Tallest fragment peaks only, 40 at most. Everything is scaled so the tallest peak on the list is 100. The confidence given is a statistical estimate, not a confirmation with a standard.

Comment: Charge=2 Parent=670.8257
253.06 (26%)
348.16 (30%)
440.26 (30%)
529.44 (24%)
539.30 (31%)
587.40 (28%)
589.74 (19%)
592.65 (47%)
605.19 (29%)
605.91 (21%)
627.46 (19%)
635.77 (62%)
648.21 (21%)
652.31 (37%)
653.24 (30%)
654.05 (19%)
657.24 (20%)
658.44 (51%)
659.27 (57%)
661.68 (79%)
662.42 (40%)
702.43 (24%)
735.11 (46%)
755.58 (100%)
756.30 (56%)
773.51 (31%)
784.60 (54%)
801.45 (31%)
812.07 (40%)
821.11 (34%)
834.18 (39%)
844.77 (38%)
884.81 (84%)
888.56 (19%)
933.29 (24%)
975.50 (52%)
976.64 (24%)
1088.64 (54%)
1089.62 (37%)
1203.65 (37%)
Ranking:
  HDLSDDELRQL (confidence 99%)
Modified residues: none | Formula: C55H89N17O22 | Cleavages seen: 7 of 10 | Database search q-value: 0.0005 | Source protein: HTH-type transcriptional regulator GlnR (glnR, P37582) | Taxon: Bacillus subtilis | Observed mass: 1339.637 Da | Termini: one end was not made by the enzyme
Annotated peaks: 253.06: b2; 348.16: b3-H2O; 529.44: y4; 658.44: y5; 661.68: precursor-H2O^2; 773.51: y6; 888.56: y7; 975.50: y8; 976.64: y8 M+1; 1088.64: y9; 1089.62: y9 M+1; 1203.65: y10

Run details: Taxon: Bacillus subtilis subsp. subtilis str. 168. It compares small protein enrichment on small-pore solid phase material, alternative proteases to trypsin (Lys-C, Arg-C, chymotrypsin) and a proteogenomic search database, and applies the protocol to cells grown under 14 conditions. The sample: strain: 168 trp+; material: cells (intracellular proteins); extract: Lys-C digest; method: LTQ Orbitrap Elite, CID. Proteins were digested with trypsin. Fragmented by CID. Expect fragment mass errors of up to 0.5 m/z.